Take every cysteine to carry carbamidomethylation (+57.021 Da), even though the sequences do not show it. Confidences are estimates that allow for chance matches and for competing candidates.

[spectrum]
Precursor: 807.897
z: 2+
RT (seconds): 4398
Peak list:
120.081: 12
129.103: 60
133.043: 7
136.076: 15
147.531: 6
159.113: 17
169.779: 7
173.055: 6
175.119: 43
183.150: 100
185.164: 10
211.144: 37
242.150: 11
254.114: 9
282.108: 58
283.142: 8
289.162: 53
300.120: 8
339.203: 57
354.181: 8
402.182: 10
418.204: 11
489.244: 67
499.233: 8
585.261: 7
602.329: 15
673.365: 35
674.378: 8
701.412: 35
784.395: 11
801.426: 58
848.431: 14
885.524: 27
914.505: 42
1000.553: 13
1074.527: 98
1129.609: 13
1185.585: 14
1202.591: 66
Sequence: DSPIQCIQAIAENR, probability 99%
Modified residues: only the fixed ones
Elemental formula: C66H111N21O24S
Backbone bonds with an ion: 11 of 13
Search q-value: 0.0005
Protein match: Lactotransferrin (LTF, P02788)
Position in protein: 59-72
Neutral mass: 1613.779 Da
Fragment ions:
m/z 133.043: immonium C(cam)
m/z 175.119: y1
m/z 183.150: internal-PI-CO
m/z 211.144: internal-PI
m/z 242.150: internal-IQ
m/z 282.108: b3-H2O
m/z 289.162: y2
m/z 300.120: b3
m/z 339.203: internal-PIQ
m/z 402.182: internal-IQC
m/z 418.204: y3
m/z 489.244: y4
m/z 499.233: internal-PIQC
m/z 602.329: y5
m/z 673.365: y6
m/z 784.395: y7-NH3
m/z 801.426: y7
m/z 914.505: y8
m/z 1074.527: y9
m/z 1185.585: y10-NH3
m/z 1202.591: y10

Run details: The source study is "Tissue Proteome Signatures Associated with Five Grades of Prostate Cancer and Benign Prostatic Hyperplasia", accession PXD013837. The sample was sourced from Homo sapiens. Conditions of this sample: material: prostate tissue; clinical group: benign prostatic hyperplasia. Peptides were produced with trypsin as the protease. Measured on Q Exactive (HCD).